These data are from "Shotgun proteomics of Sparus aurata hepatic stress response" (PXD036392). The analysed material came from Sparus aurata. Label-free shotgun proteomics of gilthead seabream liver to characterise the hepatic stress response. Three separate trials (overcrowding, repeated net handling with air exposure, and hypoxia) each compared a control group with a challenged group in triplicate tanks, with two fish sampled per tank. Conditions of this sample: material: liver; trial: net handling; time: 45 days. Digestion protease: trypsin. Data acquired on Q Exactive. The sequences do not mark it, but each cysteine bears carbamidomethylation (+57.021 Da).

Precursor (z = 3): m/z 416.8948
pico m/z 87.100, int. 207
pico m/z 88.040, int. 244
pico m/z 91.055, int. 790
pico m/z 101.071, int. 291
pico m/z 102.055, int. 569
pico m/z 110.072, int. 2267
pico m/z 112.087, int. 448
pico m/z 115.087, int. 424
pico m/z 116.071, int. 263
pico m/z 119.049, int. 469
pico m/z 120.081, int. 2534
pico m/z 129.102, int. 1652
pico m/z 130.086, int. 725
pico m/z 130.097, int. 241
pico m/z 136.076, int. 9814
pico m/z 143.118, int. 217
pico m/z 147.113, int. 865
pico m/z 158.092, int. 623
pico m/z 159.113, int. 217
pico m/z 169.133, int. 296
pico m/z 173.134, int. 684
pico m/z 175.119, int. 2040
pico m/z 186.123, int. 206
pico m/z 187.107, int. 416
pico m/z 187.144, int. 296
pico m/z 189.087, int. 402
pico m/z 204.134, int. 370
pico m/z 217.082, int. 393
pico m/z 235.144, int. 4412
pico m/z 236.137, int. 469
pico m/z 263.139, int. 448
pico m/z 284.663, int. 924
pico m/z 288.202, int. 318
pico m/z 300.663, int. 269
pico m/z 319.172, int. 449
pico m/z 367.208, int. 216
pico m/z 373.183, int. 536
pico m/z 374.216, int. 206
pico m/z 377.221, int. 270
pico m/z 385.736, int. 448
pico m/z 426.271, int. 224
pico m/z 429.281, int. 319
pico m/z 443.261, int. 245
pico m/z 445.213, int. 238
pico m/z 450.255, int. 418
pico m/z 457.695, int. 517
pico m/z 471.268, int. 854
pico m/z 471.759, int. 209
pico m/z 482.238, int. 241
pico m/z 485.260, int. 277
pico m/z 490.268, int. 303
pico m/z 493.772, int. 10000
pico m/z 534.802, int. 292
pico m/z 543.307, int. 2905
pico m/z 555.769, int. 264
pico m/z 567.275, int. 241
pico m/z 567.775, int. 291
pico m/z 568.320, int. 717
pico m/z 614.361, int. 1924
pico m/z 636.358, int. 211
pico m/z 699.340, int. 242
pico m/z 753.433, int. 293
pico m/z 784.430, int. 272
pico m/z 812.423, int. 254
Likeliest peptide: YVSERPQTLR 99%
Chemical formula: C54H89N17O17; Calculated mass: 1247.6622 Da; Error: +0.3 ppm; Share of listed intensity explained: 64%; Backbone bonds with an ion: 7 of 9; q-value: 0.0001; Residues whose order the peaks leave open: P6-T8
Fragment matches: 493.77 [y8(2+)], 136.08 [Y immonium], 235.14 [a2], 543.31 [y9(2+)], 175.12 [y1], 614.36 [y5], 158.09 [y1-NH3], 102.06 [E immonium], 373.18 [internal SER], 263.14 [b2], 385.74 [y6(2+)], 112.09 [R-NH3 immonium], 450.26 [y7(2+)], 187.11 [internal VS], 189.09 [internal SE-CO], 217.08 [internal SE], 288.20 [y2], 753.43 [y6-NH3], 101.07 [Q immonium], 485.26 [y8-NH3(2+)], 377.22 [y6-NH3(2+)], 159.11 [internal VS-CO], 186.12 [y3-H2O(2+)]